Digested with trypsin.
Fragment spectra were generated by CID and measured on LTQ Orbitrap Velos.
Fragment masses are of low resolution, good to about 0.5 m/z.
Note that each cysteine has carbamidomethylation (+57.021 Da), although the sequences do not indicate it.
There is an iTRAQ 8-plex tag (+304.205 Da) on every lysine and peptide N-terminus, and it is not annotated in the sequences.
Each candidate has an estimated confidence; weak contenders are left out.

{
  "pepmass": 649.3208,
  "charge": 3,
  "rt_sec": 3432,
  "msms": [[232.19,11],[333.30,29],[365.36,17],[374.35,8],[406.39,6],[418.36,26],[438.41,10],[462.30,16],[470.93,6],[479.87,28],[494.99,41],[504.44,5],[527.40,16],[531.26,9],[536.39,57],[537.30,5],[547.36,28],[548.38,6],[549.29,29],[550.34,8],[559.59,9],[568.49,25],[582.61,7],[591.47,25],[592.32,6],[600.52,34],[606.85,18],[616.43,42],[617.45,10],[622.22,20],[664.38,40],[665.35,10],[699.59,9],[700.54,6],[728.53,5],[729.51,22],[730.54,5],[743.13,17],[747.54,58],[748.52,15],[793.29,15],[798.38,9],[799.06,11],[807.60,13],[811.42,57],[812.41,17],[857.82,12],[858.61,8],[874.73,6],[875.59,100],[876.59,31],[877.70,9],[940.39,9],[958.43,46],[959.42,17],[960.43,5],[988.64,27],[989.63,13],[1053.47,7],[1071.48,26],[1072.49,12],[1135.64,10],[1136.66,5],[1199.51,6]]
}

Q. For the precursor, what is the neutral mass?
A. Using (m/z − 1.00728) × 3, the mass is 1944.941 Da.

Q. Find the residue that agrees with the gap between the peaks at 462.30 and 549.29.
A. The gap comes to 86.99. The residue that fits is serine (S), residue mass 87.03.

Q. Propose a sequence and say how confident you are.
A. IESIQLM[+15.9949]M[+15.9949]DSETGR
Confidence in the match: confident

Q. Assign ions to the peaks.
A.
| m/z | ion |
|---|---|
| 875.59 | b5 |
| 747.54 | b4 |
| 811.42 | y7 |
| 536.39 | y9^2+ |
| 958.43 | y8 |
| 616.43 | b3-18 |
| 494.99 | b6^2+ |
| 664.38 | y6 |
| 600.52 | y10^2+ |
| 876.59 | b5 13C |
| 549.29 | y5 |
| 333.30 | y3 |
| 547.36 | b2 |
| 479.87 | y8^2+ |
| 988.64 | b6 |
| 1071.48 | y9 |
| 418.36 | b1 |
| 591.47 | y10-18^2+ |
| 568.49 | b7^2+ |
| 729.51 | b4-18 |
| 812.41 | y7 13C |
| 959.42 | y8 13C |
| 743.13 | b10^2+ |
| 462.30 | y4 |
| 527.40 | y9-18^2+ |
| 748.52 | b4 13C |
| 989.63 | b6 13C |
| 807.60 | b11^2+ |
| 1072.49 | y9 13C |
| 232.19 | y2 |
| 617.45 | b3-18 13C |
| 1135.64 | b7 |
| 665.35 | y6 13C |
| 531.26 | y5-18 |
| 559.59 | b7-18^2+ |
| 699.59 | b9^2+ |
| 940.39 | y8-18 |
| 550.34 | y5 13C |
| 374.35 | b4^2+ |
| 1053.47 | y9-18 |
| 1199.51 | y10 |
| 470.93 | y8-18^2+ |
| 548.38 | b2 13C |
| 406.39 | y7^2+ |
| 1136.66 | b7 13C |
| 730.54 | b4-18 13C |